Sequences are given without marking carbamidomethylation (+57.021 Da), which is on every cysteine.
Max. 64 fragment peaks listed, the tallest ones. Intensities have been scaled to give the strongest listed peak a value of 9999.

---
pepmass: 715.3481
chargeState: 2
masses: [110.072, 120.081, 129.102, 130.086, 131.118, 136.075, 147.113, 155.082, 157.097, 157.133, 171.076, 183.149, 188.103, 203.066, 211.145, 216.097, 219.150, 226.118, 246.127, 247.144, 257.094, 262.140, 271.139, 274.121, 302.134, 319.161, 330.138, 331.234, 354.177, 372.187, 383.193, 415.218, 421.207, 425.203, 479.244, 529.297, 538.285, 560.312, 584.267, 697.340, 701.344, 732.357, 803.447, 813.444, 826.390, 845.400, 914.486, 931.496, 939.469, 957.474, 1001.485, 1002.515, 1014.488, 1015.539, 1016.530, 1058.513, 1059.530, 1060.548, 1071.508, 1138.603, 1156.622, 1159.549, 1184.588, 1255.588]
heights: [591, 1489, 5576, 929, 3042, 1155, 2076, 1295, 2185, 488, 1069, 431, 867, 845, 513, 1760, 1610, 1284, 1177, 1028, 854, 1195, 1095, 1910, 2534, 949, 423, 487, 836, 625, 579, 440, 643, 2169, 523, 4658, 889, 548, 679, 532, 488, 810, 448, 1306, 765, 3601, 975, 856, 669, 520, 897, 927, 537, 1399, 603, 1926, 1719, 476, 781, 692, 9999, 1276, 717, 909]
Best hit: GVNTGGVGSYIYDK [confident]
Modifications: none
Intensity explained: 36%
Bonds covered: 10 of 13
Protein's organism: Danio rerio
Measured neutral mass: 1428.682 Da
Marked peaks: y1 +K at 147.113 | y2 +D at 262.140 | y3 +Y at 425.203 | y4 +I at 538.285 | y5 +Y at 701.344 | y7 +GS at 845.400 | y9 +GV at 1001.485 | y10 +G at 1058.513 | y11 +T at 1159.549 | b2 +GV at 157.097 | b3 +N at 271.139 | b4 +T at 372.187 | y1-17 at 130.086 | y12-18 at 1255.588 | b4-18 at 354.177 | a2 at 129.102 | internal TGG at 216.097 | internal NTGG at 330.138 | internal GSYI at 421.207 | immonium Y at 136.075

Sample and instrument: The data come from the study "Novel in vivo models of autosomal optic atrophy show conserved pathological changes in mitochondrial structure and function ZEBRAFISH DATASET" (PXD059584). The sample was obtained from Danio rerio. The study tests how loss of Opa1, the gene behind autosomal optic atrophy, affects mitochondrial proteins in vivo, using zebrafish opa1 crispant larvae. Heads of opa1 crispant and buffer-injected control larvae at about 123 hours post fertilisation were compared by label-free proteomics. Recorded for this sample: material: larval heads. Digest: trypsin. The mass spectrometer was Q Exactive. Multiply charged fragments may be listed at their singly charged m/z, since the data were charge-deconvoluted.